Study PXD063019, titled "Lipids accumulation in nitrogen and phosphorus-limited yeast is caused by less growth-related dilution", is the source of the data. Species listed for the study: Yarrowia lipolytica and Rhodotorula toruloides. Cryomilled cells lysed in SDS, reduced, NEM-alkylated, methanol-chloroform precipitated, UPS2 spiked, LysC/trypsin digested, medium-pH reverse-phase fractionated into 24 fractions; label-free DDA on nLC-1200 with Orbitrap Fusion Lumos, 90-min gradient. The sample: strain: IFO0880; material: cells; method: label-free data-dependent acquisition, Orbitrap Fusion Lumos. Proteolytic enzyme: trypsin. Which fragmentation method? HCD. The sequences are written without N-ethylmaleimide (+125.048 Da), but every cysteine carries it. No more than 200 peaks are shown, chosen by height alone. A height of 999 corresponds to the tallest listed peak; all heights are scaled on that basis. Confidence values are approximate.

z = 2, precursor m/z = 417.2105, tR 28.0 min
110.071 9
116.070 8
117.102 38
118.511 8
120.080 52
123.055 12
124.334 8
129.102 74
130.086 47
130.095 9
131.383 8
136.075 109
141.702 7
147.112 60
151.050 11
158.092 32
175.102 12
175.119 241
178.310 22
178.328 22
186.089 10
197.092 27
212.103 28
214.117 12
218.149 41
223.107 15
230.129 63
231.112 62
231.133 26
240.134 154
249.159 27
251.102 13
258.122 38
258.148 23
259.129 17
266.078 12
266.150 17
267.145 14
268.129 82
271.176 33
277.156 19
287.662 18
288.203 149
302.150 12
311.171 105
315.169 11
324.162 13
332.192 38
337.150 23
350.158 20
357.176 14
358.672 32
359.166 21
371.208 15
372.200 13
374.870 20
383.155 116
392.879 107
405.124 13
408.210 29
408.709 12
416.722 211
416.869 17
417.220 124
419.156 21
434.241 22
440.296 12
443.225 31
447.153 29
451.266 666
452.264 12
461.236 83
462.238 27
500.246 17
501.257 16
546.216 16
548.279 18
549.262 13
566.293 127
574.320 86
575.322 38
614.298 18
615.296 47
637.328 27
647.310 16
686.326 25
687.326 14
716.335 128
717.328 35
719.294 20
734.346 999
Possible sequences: {"VN(-nh3)ADYIR": "likely, 75%", "something else": "long shot, 25%"}
Precursor neutral mass: 832.406 Da
Explained peaks:
  136.075 immonium Y
  158.092 y1-17
  175.119 y1
  197.092 b2
  240.134 a3
  249.159 internal-YI-28
  251.102 b3-17
  268.129 b3
  271.176 y2-17
  277.156 internal-YI
  288.203 y2
  358.672 y6-18^2
  359.166 y6-17^2
  383.155 b4
  408.210 precursor-18^2
  408.709 precursor-18^2 M+1
  434.241 y3-17
  447.153 internal-N(-nh3)ADY
  451.266 y3
  546.216 b5
  548.279 y4-18
  549.262 y4-17
  566.293 y4
  637.328 y5
  716.335 y6-18
  734.346 y6